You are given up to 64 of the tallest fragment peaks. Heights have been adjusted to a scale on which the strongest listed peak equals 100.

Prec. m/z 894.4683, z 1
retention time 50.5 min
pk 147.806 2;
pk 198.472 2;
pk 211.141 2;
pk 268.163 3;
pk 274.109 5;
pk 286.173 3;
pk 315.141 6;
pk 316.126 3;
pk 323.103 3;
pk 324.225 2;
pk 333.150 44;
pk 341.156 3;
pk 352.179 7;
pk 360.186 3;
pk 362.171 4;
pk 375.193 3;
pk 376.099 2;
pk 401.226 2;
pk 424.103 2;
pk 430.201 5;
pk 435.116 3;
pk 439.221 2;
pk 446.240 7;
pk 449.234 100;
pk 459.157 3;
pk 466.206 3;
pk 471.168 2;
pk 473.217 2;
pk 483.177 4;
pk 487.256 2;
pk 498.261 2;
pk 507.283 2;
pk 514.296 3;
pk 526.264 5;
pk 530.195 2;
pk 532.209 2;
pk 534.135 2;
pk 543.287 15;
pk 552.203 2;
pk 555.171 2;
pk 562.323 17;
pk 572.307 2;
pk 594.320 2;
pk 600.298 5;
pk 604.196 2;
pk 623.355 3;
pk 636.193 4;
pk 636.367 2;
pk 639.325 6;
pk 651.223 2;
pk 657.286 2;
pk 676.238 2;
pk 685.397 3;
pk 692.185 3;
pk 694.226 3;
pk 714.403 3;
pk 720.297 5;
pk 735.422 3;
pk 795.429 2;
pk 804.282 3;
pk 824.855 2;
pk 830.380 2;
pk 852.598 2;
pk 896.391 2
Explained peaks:
* 352.18 = y(3) +LGY
* 449.23 = y(4) +P
* 562.32 = y(5) +L
* 333.15 = b(3) +NAF
* 446.24 = b(4) +L
* 543.29 = b(5) +P
* 526.26 = b(5)-NH3
* 639.33 = b(6)-NH3
* 211.14 = internal LP
* 268.16 = internal PLG
* 324.23 = internal LPL
Proposed peptide: NAFLPLGY
Reliability: 0.90
Modifications: none | Formula: C44H63N9O11 | Calculated monoisotopic mass: 893.4647 Da | Matched intensity: 59% | Measured neutral mass: 893.461 Da | Residues the ladder does not order: N1-F3, L6-Y8

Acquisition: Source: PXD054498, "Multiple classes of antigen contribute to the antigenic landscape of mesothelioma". The biological source of the sample is Homo sapiens. Conditions of this sample: material: pleural effusion cells; clinical group: epithelioid malignant pleural mesothelioma; extract: HLA class I peptides (W6/32 immunoprecipitation). The peptides under study were measured in the absence of a protease digestion step. The instrument in this experiment was Bruker Daltonics timsTOF series.